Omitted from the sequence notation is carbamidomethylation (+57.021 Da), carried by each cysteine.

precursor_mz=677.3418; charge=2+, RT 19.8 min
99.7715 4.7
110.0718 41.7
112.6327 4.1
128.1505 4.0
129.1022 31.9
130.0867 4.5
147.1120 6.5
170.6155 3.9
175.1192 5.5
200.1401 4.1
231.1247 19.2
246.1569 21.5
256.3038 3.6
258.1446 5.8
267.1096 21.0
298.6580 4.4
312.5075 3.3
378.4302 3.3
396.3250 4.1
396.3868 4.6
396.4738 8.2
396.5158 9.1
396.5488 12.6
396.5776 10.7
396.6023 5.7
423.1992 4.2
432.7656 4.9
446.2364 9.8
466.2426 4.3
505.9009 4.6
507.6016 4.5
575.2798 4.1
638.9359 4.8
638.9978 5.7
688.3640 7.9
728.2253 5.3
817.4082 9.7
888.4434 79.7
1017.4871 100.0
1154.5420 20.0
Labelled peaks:
| m/z | ion |
|---|---|
| 175.12 | y1 |
| 246.16 | y2 |
| 446.24 | y4 |
| 575.28 | y5 |
| 688.36 | y6 |
| 817.41 | y7 |
| 888.44 | y8 |
| 1017.49 | y9 |
| 1154.54 | y10 |
| 200.14 | b2 |
| 466.24 | b4 |
| 267.11 | internal-HE |
| 110.07 | imm H |
Ranking:
  AKHEAELEAEAR, secure
Modified residues: none | Chemical formula: C56H92N18O21 | Bonds covered: 9 of 11 | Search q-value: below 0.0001 | Measured neutral mass: 1352.669 Da | Stretches of unproven order: A1-K2, A9-E10

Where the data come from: The sample material stems from Schistosoma mansoni. Sample conditions: material: esophageal fragment; time: adult, 45 days after mouse infection. Enzyme used for proteolysis: trypsin.